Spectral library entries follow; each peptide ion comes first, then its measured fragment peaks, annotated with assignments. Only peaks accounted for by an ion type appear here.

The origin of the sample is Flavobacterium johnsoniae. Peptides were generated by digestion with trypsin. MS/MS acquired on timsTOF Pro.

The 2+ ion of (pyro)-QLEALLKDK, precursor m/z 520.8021
242.185 , 3 = internal LK
262.142 , 14 = y2
336.153 , 4 = b3-H2O
344.225 , 7 = y6++
354.167 , 23 = b3
372.224 , 4 = y3-H2O
390.236 , 31 = y3
400.229 , 3 = y7-NH3++
407.192 , 5 = b4-H2O
408.745 , 2 = y7++
425.204 , 28 = b4
465.286 , 2 = y8++
503.321 , 61 = y4
510.293 , 2 = a5
511.795 , 8 = precursor-H2O++
538.288 , 12 = b5
598.392 , 5 = y5-H2O
616.406 , 56 = y5
633.364 , 2 = b6-H2O
687.440 , 53 = y6
816.486 , 11 = y7
1040.602 , 100 = precursor
Posterior probability: 99%

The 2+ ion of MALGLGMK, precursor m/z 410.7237
278.152 , 9 = y2
302.154 , 2 = internal LGM
335.174 , 32 = y3
341.219 , 6 = internal LGLG
373.188 , 4 = b4
448.260 , 22 = y4
505.281 , 76 = y5
618.365 , 100 = y6
689.398 , 88 = y7
Posterior probability: 99%